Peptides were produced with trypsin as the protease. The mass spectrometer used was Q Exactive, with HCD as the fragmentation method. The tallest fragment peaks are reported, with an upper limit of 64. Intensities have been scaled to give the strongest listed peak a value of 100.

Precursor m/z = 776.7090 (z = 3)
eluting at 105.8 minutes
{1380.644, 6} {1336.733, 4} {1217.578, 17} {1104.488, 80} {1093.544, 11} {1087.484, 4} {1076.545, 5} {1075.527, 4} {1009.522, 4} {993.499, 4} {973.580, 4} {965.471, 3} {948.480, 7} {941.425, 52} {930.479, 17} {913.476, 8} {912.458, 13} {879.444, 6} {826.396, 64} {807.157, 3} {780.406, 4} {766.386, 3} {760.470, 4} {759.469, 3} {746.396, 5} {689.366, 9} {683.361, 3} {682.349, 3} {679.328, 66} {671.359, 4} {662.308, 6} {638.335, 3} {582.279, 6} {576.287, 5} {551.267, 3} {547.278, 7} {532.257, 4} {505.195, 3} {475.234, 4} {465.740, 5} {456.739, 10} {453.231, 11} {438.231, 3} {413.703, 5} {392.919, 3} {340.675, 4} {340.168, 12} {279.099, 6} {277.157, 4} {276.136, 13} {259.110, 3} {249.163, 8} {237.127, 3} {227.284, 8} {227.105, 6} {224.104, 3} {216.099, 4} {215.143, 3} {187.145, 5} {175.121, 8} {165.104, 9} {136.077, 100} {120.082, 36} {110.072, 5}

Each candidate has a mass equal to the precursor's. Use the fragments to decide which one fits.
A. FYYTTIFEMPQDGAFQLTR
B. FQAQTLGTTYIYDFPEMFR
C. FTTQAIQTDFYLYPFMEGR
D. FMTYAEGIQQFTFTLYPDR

B. Per candidate, the matched b and y ions number 1 for A, 17 for B, 1 for C and 1 for D.

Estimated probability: 99%
Interpreted peaks: 120.082 -> Imm-F; 136.077 -> Imm-Y; 175.121 -> y1; 187.145 -> int. TL-CO; 215.143 -> int. TL; 227.105 -> int. PE; 249.163 -> int. YI-CO; 259.110 -> b2-NH3; 276.136 -> b2; 277.157 -> int. YI; 279.099 -> int. YD; 340.168 -> y5^2+; 413.703 -> y6^2+; 453.231 -> y3; 475.234 -> b4; 576.287 -> b5; 582.279 -> y4; 662.308 -> y5-NH3; 671.359 -> b6-H2O; 679.328 -> y5; 689.366 -> b6; 746.396 -> b7; 826.396 -> y6; 930.479 -> b9-H2O; 941.425 -> y7; 948.480 -> b9; 1093.544 -> b10-H2O; 1104.488 -> y8; 1217.578 -> y9; 1380.644 -> y10